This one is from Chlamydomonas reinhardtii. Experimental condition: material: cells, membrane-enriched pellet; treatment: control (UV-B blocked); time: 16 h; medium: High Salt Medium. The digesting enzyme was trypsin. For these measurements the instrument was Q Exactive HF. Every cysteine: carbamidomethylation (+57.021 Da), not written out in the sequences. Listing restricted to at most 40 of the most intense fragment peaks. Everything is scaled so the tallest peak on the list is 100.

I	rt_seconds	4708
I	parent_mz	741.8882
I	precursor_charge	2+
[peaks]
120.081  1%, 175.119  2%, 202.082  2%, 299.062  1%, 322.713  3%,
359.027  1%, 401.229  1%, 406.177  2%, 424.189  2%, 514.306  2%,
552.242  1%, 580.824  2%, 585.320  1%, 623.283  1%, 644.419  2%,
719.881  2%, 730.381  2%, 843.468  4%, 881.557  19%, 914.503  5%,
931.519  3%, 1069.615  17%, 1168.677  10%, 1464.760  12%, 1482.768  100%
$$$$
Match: [Formyl]-FFTQATDIISRR (0.40)
Peak identities:
120.08 imm(F)
175.12 y1+
401.23 y3-NH3+
406.18 b3-H2O+
424.19 b3+
514.31 y4-NH3+
552.24 b4+
580.82 y10++
623.28 b5+
644.42 y5+
843.47 y7-NH3+
914.50 y8-NH3+
931.52 y8+
1482.77 prec+